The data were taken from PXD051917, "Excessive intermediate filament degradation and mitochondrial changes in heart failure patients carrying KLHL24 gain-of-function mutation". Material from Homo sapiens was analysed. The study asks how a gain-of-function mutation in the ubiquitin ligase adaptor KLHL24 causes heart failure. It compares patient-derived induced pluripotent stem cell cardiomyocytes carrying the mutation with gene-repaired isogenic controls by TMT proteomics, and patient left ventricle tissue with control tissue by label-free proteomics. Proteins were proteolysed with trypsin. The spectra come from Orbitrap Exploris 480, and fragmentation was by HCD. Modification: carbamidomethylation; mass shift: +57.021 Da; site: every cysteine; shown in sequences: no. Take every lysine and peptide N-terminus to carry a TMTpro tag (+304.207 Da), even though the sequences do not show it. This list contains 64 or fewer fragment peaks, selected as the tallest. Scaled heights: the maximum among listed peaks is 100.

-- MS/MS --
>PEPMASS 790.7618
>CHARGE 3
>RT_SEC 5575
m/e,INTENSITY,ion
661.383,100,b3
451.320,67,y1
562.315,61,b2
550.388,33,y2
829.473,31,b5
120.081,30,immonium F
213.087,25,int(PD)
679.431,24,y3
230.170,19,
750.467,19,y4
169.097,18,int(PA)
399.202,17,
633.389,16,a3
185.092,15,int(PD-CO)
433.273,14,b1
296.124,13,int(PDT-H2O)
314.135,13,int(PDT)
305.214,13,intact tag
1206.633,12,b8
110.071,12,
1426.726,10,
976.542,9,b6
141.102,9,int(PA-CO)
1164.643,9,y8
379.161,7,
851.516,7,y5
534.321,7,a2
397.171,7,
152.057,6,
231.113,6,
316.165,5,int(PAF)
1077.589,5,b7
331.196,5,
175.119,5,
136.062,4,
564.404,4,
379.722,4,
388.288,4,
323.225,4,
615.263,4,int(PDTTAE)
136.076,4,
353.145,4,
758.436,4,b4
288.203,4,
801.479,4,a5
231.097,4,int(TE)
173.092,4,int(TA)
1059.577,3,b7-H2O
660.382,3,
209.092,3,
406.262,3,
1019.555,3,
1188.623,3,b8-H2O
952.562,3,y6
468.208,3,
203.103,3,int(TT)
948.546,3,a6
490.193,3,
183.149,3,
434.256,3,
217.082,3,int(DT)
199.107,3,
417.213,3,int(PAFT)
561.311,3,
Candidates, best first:
1. QEVPAFTEPDTTAEVK [0.99]
PTMs: only the fixed ones
Elemental formula: C93[13C]14H170N20[15N]4O35
Intensity explained: 79%
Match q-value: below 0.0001
Neutral mass: 2369.264 Da
Residues whose order the peaks leave open: P9-D10